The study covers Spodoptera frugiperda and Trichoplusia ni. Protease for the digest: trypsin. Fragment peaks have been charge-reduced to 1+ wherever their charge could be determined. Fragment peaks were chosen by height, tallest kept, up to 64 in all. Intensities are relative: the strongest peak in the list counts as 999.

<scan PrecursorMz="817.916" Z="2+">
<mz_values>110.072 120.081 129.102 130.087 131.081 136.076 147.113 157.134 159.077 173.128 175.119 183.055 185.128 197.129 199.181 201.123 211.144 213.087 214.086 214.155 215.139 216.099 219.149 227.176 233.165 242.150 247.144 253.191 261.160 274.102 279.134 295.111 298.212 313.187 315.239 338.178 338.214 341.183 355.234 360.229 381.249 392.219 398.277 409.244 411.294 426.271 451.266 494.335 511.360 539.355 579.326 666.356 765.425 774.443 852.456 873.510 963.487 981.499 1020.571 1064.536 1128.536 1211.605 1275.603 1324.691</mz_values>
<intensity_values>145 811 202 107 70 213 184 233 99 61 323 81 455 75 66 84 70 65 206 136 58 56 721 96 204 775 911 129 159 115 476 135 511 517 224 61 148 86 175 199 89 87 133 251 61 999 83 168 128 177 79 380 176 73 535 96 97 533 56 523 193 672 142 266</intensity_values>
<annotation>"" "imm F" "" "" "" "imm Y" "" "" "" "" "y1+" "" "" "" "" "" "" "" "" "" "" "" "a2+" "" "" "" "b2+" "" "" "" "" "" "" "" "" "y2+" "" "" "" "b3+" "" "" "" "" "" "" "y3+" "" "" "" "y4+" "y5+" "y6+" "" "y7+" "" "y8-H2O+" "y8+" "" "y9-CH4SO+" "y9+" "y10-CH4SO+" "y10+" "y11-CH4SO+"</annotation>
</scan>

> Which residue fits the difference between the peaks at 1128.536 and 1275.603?
A gap of 147.067 fits phenylalanine (F), residue mass 147.068.

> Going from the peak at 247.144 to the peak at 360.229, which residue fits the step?
For a gap of 113.085, the match is leucine or isoleucine (L/I), with residue mass 113.084.

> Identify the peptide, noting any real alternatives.
VFLFM[Oxidation]ESVSQLYR, 0.99

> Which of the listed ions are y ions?
y1, y2, y3, y4, y5, y6, y7, y8, y9 and y10.

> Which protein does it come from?
SFRICE_019301 (SFRICE_019301, A0A2H1VHW5, Spodoptera frugiperda), residues 317 to 329; number of other genes with the same peptide: 1.

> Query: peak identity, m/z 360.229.
The ion b3+ accounts for m/z 360.229: the first 3 residues (VFL), charge 1+.